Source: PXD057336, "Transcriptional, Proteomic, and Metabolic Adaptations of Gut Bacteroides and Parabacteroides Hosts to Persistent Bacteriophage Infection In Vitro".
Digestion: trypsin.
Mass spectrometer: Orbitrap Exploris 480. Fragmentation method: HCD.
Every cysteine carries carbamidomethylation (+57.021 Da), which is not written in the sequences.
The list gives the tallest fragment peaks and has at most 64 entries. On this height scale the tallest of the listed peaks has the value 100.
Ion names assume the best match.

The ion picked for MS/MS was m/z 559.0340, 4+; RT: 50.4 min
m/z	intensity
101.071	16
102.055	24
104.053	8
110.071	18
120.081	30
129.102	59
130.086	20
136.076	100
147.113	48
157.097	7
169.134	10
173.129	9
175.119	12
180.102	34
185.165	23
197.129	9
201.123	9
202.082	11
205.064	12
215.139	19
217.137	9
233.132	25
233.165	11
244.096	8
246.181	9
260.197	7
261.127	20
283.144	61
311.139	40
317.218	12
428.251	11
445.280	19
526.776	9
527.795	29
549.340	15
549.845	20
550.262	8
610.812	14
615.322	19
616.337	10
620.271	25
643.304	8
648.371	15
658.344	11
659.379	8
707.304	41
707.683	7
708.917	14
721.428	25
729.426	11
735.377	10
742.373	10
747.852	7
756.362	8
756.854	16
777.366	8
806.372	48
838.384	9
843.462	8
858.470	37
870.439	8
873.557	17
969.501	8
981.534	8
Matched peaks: y(1) = 147.113 | y(2) = 246.181 | y(3) = 317.218 | y(4) = 445.280 | y(6) = 721.428 | y(11)++ = 610.812 | y(18)+++ = 658.344 | b(2) = 261.127 | b(14)++ = 756.854 | b(15)++ = 838.384 | y(1)-H2O = 129.102 | y(1)-NH3 = 130.086 | y(4)-NH3 = 428.251 | b(2)-CH4SO = 197.129 | b(14)-H2O++ = 747.852 | a(2) = 233.132 | Imm-Q = 101.071 | Imm-E = 102.055 | Imm-M = 104.053 | Imm-H = 110.071 | Imm-Y = 136.076
Best hit: IM[+15.9949]SSLEAKHPGESEYLQAVK - 90%
Mods: oxidation on M2
Share of listed intensity explained: 40%
Backbone bonds with an ion: 8 of 19
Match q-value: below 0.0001
Measured neutral mass: 2232.107 Da
Order not fixed by the main ion series: I1-M2, S3-H9, P10-E14